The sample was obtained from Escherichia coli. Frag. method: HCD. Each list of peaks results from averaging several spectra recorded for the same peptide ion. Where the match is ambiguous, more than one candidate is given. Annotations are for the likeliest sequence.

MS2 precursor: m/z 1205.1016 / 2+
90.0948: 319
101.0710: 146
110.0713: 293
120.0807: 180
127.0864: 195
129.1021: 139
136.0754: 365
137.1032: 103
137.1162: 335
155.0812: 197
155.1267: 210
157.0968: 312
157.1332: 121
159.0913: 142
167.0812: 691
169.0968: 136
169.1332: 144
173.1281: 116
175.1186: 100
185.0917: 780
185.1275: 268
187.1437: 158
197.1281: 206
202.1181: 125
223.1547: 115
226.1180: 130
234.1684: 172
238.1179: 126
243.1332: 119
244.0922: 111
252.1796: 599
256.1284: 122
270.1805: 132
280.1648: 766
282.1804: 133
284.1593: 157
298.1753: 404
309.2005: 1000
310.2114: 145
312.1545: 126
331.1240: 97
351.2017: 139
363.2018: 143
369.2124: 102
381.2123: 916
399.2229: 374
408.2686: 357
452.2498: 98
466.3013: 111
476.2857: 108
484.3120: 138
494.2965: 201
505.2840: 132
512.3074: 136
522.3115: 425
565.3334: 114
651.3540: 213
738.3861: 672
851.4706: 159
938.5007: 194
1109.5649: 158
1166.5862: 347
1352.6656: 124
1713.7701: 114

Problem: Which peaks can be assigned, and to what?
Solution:
ion	m/z
y1 +K[Label:13C(6)15N(2)]	155.1267
y2 +P	252.1796
y3 +G	309.2005
y4 +V	408.2686
y5 +N	522.3115
y6 +E	651.3540
y7 +S	738.3861
y8 +I	851.4706
y9 +S	938.5007
y11 +GN	1109.5649
y12 +G	1166.5862
y13 +W	1352.6656
y17	1713.7701
b2 +LA	185.1275
b3 +P	282.1804
b4 +S	369.2124
y1-H2O	137.1162
y2-H2O	234.1684
y5-NH3	505.2840
b4-H2O	351.2017
b6-H2O	565.3334
a2	157.1332
internal-APS-H2O	238.1179
internal-APS	256.1284
internal-PSL-H2O	280.1648
internal-PSL	298.1753
internal-SEN	331.1240
internal-PSLT	399.2229
internal-PSLTL	512.3074
imm. W	159.0913

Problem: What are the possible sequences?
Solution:
#1 LAPSLTLGC[Carbamidomethyl]GSWGGNSISENVGPK[Label:13C(6)15N(2)] (very high)

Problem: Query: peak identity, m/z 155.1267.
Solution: You are looking at y1 at m/z 155.1267, which corresponds to the last residue (K), charge 1+.

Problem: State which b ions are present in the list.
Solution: b2, b3 and b4.

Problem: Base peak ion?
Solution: The ion y3 gives the peak at m/z 309.2005; it corresponds to the last 3 residues (GPK), charge 1+.